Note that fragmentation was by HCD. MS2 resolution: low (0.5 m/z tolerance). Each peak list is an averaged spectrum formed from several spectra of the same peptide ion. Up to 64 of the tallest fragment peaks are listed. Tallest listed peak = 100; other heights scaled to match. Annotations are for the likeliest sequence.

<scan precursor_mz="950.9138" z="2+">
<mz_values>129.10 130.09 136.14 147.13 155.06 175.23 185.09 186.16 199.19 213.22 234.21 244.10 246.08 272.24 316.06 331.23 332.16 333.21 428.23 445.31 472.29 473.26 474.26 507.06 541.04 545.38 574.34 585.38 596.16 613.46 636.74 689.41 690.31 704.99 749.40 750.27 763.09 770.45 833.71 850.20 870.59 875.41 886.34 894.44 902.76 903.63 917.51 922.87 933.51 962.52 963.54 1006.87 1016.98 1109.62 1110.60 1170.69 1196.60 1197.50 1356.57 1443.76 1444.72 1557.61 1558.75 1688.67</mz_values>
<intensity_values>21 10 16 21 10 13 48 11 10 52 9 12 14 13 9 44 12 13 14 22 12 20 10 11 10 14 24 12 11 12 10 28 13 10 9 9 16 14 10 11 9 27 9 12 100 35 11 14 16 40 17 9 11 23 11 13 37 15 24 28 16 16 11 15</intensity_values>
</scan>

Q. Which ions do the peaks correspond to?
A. 129.10: y1-H2O, 147.13: y1, 185.09: a2, 213.22: b2, 234.21: y2, 331.23: y3, 428.23: y4-NH3, 445.31: y4, 545.38: b5, 574.34: y5, 689.41: y6, 690.31: y6 13C, 875.41: y7, 894.44: y15²⁺, 962.52: y8, 963.54: y8 13C, 1109.62: y9, 1110.60: y9 13C, 1196.60: y10, 1197.50: y10 13C, 1356.57: y11, 1443.76: y12, 1444.72: y12 13C, 1557.61: y13, 1558.75: y13 13C, 1688.67: y14

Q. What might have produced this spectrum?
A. IVMNSC[+57.0215]SFSWDENPSK
Match confidence: 99%

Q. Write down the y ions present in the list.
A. y1, y2, y3, y4, y5, y6, y7, y8, y9, y10, y11, y12, y13, y14 and y15.